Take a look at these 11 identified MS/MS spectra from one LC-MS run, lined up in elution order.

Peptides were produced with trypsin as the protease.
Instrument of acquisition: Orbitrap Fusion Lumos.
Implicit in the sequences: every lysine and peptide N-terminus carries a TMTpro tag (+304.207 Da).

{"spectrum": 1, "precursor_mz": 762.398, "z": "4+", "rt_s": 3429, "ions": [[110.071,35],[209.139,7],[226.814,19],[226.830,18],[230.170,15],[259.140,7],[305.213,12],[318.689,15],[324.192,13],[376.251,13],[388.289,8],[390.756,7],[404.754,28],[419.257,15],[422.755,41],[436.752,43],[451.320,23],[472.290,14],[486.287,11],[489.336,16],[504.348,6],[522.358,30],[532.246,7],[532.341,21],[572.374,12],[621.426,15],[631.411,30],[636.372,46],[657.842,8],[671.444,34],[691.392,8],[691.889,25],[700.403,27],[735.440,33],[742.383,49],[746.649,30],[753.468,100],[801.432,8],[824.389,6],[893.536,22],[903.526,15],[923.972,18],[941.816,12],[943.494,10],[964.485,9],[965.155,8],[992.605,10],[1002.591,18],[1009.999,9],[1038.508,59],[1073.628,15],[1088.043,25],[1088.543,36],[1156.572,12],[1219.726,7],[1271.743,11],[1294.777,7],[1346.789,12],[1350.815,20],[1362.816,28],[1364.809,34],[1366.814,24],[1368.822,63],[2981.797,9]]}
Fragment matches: y6 (532.246) | y8 (742.383) | y10 (1271.743) | y11^2+ (700.403) | y13^2+ (801.432) | y15^2+ (923.972) | y17^2+ (1009.999) | y18^2+ (1038.508) | y19^2+ (1088.043) | y20^2+ (1156.572) | b1 (376.251) | b2 (489.336) | b3 (636.372) | b4 (735.440) | b5^2+ (436.752) | b6^2+ (486.287) | b10^2+ (657.842) | b13^2+ (824.389) | y11-H2O^2+ (691.392) | y11-NH3^2+ (691.889) | b3-CH4SO (572.374) | b4-CH4SO (671.444) | immonium H (110.071) | intact tag (305.213) | y19^2+ isotope (1088.543)
Top hit: ALM[Oxidation]VHVGGDNMSDQPKPLGGGGER
ID confidence: confident, 99%
Calculated mass: 3045.5621 Da | Bonds covered: 14 of 23

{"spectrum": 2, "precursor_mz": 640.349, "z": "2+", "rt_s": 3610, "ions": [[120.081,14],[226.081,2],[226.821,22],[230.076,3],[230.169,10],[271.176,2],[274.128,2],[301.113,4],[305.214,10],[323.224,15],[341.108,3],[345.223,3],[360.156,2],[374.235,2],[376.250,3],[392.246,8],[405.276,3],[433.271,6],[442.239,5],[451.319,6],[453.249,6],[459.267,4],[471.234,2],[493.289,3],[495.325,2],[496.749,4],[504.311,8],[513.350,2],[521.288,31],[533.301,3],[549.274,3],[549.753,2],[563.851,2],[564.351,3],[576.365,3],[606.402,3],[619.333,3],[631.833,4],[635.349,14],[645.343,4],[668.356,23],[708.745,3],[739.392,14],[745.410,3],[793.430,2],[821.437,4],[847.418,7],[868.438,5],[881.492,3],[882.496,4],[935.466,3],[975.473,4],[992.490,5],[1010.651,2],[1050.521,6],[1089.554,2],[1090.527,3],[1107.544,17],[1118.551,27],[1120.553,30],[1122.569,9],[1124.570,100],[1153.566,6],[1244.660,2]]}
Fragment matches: y3 (345.223) | y4 (459.267) | y5 (645.343) | y7 (847.418) | b1 (433.271) | b2 (504.311) | b3 (635.349) | b4 (821.437) | b5 (935.466) | b6 (992.490) | y2-NH3 (271.176) | y4-NH3 (442.239) | b6-NH3 (975.473) | a1 (405.276) | a4 (793.430) | prec-NH3^2+ (631.833) | intact tag (305.214)
Top hit: QAMWNGLR
ID confidence: fairly confident, 90%
Calculated mass: 1278.6828 Da | Bonds covered: 6 of 7

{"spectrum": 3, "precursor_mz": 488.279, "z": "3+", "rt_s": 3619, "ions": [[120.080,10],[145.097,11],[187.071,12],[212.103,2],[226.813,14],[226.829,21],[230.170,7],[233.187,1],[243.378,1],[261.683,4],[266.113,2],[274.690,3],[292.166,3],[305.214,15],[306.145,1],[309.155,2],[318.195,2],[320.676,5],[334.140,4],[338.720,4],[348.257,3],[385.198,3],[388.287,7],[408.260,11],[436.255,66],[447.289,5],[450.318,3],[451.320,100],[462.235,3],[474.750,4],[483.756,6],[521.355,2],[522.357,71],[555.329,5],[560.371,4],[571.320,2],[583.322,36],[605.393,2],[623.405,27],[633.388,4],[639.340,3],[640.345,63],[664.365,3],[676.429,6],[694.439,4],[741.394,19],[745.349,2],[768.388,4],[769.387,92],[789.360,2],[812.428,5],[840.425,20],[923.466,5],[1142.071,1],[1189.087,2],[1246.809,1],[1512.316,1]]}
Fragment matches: y1 (451.320) | y2 (522.357) | y2^2+ (261.683) | y3 (623.405) | y4 (694.439) | b1 (436.255) | b2 (583.322) | b3 (640.345) | b4 (769.387) | b5 (840.425) | y3-H2O (605.393) | y4-H2O (676.429) | y4-H2O^2+ (338.720) | b6-H2O (923.466) | a1 (408.260) | a2 (555.329) | a4 (741.394) | a5 (812.428) | internal-GE (187.071) | internal-FGE (334.140) | immonium F (120.080) | intact tag (305.214)
Top hit: MFGEATAK
ID confidence: confident, 99%
Calculated mass: 1461.8147 Da | Bonds covered: 7 of 7

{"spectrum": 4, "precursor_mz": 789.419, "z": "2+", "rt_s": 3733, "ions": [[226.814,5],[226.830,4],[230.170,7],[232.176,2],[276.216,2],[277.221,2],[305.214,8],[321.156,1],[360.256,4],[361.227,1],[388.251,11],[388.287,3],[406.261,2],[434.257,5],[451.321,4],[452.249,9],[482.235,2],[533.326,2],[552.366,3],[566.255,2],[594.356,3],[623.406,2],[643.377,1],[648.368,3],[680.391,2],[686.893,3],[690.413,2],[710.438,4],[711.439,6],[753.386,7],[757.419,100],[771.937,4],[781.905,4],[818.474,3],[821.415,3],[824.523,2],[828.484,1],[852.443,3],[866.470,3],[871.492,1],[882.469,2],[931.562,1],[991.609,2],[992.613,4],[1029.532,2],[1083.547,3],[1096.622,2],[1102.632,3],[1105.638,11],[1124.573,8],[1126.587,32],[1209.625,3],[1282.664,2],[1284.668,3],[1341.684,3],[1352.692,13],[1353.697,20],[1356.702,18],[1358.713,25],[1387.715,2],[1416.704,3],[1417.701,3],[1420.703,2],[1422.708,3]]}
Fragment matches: y4 (482.235) | y7 (753.386) | y8 (866.470) | y9 (1029.532) | y10 (1126.587) | b1 (452.249) | b5 (882.469) | y2-NH3 (321.156) | y5-NH3 (566.255) | b3-CH4SO (648.368) | b5-CH4SO (818.474) | prec-CH4SO^2+ (757.419) | intact tag (305.214)
Top hit: M[Oxidation]PYIGLTGSYR
ID confidence: confident, 99%
Calculated mass: 1576.8244 Da | Bonds covered: 6 of 10
Probable second peptide in the scan: EVFGDKSPAISATK (3+), giving y1 (451.321) | b2 (533.326) | y2 (552.366) | y3 (623.406) | b3 (680.391) | y4 (710.438) | b5 (852.443) | y7 (991.609)

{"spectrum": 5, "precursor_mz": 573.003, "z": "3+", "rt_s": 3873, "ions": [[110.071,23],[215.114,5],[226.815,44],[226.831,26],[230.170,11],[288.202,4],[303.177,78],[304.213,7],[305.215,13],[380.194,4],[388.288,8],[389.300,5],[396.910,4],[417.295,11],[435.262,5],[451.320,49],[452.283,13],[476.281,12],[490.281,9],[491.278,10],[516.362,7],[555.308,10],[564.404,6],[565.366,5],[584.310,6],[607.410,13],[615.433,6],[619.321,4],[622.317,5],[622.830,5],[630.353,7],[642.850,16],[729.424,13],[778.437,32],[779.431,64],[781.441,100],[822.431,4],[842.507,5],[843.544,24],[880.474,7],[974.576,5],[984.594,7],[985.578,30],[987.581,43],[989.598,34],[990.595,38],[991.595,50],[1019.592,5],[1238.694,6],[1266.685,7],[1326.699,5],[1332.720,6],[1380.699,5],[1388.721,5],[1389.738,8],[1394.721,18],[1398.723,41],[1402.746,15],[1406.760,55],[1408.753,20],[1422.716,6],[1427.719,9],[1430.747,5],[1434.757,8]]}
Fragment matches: y1 (451.320) | y3 (607.410) | b1 (452.283) | b2 (565.366) | b5^2+ (490.281) | b7^2+ (584.310) | b8 (1266.685) | a8 (1238.694) | intact tag (305.215)
Top hit: FLREEMGVK
ID confidence: fairly confident, 90%
Calculated mass: 1715.9890 Da | Bonds covered: 6 of 8

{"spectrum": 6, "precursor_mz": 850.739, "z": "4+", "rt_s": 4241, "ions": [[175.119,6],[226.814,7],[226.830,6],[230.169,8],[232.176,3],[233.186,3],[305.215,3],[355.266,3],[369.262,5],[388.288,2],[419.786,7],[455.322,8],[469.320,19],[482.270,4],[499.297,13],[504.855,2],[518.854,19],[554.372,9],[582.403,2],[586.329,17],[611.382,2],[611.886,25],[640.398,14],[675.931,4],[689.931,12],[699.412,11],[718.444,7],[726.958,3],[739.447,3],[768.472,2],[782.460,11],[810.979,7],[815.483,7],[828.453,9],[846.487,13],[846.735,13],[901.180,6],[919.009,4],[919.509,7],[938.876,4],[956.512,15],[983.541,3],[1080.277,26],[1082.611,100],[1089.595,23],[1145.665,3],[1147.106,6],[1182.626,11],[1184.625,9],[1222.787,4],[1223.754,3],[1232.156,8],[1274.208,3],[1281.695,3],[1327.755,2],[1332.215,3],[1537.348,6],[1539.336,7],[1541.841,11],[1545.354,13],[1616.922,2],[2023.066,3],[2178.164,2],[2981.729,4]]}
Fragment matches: y1 (175.119) | y4 (499.297) | y5 (586.329) | y6 (699.412) | y7 (828.453) | y8 (956.512) | y10 (1184.625) | y11 (1616.922) | y13^2+ (919.009) | y17 (2178.164) | y17^2+ (1089.595) | y18^2+ (1147.106) | y19^2+ (1182.626) | y20^2+ (1232.156) | y21^2+ (1281.695) | y22^2+ (1332.215) | b1^2+ (369.262) | b2^2+ (419.786) | b3^2+ (469.320) | b4^2+ (518.854) | b5^2+ (554.372) | b6^2+ (611.886) | b7^2+ (640.398) | b8^2+ (689.931) | b9^2+ (718.444) | b10^2+ (782.460) | b11^2+ (810.979) | b13^3+ (739.447) | b15^3+ (815.483) | b17^3+ (901.180) | b18^3+ (938.876) | y4-NH3 (482.270) | prec-NH3^4+ (846.487) | intact tag (305.215) | prec-NH3^4+ isotope (846.735) | y13^2+ isotope (919.509)
Top hit: KTVVADGVGQGYKEVQEISPNLR
ID confidence: confident, 99%
Calculated mass: 3398.9343 Da | Bonds covered: 19 of 22

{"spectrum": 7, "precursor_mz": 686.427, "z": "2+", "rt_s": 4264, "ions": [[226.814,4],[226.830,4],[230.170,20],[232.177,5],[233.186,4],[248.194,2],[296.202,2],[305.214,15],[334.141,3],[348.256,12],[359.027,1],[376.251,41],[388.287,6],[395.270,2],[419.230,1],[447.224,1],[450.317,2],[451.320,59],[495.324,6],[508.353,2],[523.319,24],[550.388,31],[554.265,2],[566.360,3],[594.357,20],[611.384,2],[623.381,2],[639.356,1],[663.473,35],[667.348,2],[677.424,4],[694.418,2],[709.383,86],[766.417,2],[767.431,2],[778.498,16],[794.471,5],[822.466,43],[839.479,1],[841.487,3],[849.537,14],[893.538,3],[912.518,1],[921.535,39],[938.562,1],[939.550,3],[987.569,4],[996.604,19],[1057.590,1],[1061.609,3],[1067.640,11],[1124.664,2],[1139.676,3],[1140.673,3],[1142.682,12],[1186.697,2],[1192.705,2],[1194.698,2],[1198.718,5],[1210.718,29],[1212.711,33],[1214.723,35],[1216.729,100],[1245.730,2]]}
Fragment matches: y1 (451.320) | y2 (550.388) | y3 (663.473) | y4 (778.498) | y5 (849.537) | y6 (996.604) | b1 (376.251) | b2 (523.319) | b3 (594.357) | b4 (709.383) | b5 (822.466) | b6 (921.535) | a1 (348.256) | a2 (495.324) | a3 (566.360) | a5 (794.471) | a6 (893.538) | prec-H2O^2+ (677.424) | internal-FAD (334.141) | internal-FADI (447.224) | intact tag (305.214)
Top hit: AFADIVK
ID confidence: confident, 99%
Calculated mass: 1370.8419 Da | Bonds covered: 6 of 6

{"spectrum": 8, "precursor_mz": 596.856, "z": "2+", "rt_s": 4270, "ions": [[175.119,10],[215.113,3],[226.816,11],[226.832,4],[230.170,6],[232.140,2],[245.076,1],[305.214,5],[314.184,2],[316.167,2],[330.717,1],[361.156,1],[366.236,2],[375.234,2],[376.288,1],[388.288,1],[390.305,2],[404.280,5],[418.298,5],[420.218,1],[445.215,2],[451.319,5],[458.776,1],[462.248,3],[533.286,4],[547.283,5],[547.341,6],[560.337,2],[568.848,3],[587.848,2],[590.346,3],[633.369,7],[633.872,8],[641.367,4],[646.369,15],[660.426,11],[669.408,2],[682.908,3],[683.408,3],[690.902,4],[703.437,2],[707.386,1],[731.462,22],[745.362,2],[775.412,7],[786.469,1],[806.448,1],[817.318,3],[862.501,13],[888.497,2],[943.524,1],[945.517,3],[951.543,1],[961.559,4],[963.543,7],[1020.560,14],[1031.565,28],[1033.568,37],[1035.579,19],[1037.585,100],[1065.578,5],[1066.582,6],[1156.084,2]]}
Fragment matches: y1 (175.119) | y2 (232.140) | y4 (462.248) | y5 (533.286) | y6 (646.369) | y7 (775.412) | b1 (418.298) | b2 (547.341) | b3 (660.426) | b4 (731.462) | b5 (862.501) | y2-NH3 (215.113) | y3-NH3 (314.184) | a1 (390.305) | prec-H2O^2+ (587.848) | internal-LAM (316.167) | intact tag (305.214)
Top hit: LELAMVGR
ID confidence: confident, 99%
Calculated mass: 1191.6970 Da | Bonds covered: 7 of 7

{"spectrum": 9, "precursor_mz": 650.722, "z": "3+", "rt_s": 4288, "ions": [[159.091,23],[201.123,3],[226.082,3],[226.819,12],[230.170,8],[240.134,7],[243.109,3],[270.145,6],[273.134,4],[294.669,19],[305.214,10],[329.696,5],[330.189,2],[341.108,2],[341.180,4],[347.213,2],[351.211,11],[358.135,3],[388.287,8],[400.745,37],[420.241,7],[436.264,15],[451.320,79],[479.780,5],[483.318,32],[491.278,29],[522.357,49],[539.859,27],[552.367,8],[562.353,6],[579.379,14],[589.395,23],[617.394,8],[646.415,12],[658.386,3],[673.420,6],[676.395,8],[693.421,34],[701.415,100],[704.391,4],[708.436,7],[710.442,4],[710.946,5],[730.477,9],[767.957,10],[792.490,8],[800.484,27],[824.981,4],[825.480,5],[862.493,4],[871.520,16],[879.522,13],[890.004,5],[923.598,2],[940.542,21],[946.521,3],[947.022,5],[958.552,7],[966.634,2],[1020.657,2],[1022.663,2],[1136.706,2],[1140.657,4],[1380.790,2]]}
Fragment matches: y1 (451.320) | y2 (579.379) | y3 (693.421) | y3^2+ (347.213) | y4 (792.490) | y5 (879.522) | b1 (420.241) | b2 (491.278) | b4 (701.415) | b5 (800.484) | b6 (871.520) | b7 (958.552) | y2-NH3 (562.353) | y3-NH3 (676.395) | y5-NH3 (862.493) | b7-H2O (940.542) | b9-H2O (1140.657) | a4 (673.420) | internal-SL (201.123) | internal-NQ (243.109) | intact tag (305.214)
Top hit: DAPLVASLSVNQK
ID confidence: confident, 99%
Calculated mass: 1949.1443 Da | Bonds covered: 11 of 12

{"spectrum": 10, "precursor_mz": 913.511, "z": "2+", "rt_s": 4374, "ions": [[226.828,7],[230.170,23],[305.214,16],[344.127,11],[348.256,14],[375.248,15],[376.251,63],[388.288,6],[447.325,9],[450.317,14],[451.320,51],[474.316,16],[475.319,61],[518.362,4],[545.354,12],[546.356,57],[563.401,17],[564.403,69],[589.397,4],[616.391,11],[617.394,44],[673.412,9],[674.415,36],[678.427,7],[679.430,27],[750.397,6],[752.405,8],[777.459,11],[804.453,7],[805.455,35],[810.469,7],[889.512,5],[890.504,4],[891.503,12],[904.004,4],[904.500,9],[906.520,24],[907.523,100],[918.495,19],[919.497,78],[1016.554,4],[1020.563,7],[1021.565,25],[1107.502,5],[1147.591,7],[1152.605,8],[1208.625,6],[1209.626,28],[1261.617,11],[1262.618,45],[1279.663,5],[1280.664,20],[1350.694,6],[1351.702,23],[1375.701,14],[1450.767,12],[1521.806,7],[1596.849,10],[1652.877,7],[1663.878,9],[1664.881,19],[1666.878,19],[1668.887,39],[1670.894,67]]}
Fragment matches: y1 (451.320) | y2 (564.403) | y3 (679.430) | y4 (810.469) | y5 (907.523) | y6 (1021.565) | y7 (1152.605) | y8 (1209.626) | y9 (1280.664) | y10 (1351.702) | y11 (1450.767) | b1 (376.251) | b2 (475.319) | b3 (546.356) | b4 (617.394) | b5 (674.415) | b6 (805.455) | b7 (919.497) | b8 (1016.554) | b9 (1147.591) | b10 (1262.618) | b11 (1375.701) | y5-H2O (889.512) | y5-NH3 (890.504) | a1 (348.256) | a2 (447.325) | a3 (518.362) | a4 (589.397) | a6 (777.459) | a7 (891.503) | prec-H2O^2+ (904.500) | internal-PMD (344.127) | intact tag (305.214)
Top hit: AVAAGMNPMDLK
ID confidence: confident, 99%
Calculated mass: 1825.0087 Da | Bonds covered: 11 of 11

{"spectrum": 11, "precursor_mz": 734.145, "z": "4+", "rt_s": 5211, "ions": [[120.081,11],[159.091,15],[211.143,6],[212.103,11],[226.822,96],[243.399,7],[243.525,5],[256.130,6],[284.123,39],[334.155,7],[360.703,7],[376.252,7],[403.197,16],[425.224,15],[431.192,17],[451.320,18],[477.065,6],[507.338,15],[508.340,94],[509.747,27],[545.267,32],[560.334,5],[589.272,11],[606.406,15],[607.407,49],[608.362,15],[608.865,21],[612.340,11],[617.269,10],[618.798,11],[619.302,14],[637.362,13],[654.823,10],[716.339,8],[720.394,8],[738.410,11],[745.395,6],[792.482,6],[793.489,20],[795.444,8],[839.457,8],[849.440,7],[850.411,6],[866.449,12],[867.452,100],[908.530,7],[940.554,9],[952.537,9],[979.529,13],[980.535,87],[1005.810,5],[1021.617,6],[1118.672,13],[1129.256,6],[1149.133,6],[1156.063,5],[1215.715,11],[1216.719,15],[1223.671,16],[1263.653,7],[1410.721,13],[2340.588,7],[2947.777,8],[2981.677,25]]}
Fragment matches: y7 (795.444) | y8 (908.530) | y9 (1021.617) | y10 (1118.672) | y11 (1215.715) | y11^2+ (608.362) | b1 (376.252) | b7^2+ (509.747) | b8^2+ (545.267) | b9^2+ (618.798) | immonium F (120.081) | y11^2+ isotope (608.865) | b9^2+ isotope (619.302) | y11 isotope (1216.719)
Top hit: AHADGFDAFASPNLPPLLEAGIHIR
ID confidence: fairly confident, 90%
Calculated mass: 2932.5520 Da | Bonds covered: 9 of 24
Probable second peptide in the scan: AGGFTEIPGEFWVGK (3+), giving y1 (451.320) | y2 (508.340) | y3 (607.407) | b4 (637.362) | b5 (738.410) | y4 (793.489) | b6 (867.452) | y5 (940.554) | b7 (980.535) | y8 (1223.671) | b10 (1263.653) | b11 (1410.721)